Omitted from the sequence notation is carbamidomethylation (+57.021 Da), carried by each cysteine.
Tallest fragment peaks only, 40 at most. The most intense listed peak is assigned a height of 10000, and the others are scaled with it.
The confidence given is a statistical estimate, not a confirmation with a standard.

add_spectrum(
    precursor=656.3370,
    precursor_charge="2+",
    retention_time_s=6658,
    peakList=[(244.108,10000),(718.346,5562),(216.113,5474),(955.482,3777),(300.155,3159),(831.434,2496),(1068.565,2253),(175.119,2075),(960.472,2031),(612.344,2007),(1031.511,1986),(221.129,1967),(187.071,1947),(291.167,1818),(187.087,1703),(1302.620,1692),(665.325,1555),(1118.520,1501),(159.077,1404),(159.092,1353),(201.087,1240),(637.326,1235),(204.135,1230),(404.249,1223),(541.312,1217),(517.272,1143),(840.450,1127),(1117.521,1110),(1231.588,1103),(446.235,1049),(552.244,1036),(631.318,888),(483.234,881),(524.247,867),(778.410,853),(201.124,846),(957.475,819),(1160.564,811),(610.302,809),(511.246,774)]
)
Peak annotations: 159.092: W immonium, 201.124: int LS, 204.135: y2, 216.113: a2, 244.108: b2, 291.167: y3, 300.155: int DIA, 404.249: y4, 541.312: y5, 612.344: y6, 840.450: y8, 955.482: y9, 1068.565: y10
Possible identities:
1. GWIDDIAHLSGK (confidence 99%)
Calculated monoisotopic mass: 1310.6619 Da
Error: -1.9 ppm
Share of listed intensity explained: 47%
From protein: Ubiquinone biosynthesis O-methyltransferase (ubiG, Q1LQH9)
Position in protein: 54-65
Termini: one end was not made by the enzyme

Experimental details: The sample comes from Cupriavidus metallidurans CH34. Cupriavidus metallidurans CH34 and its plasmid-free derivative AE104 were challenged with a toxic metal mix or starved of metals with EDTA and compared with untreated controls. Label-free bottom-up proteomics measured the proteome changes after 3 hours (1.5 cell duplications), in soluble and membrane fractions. Sample conditions: medium: Tris-buffered mineral salt medium with sodium gluconate. Digested with trypsin. Data were collected with HCD fragmentation on Orbitrap Exploris 480.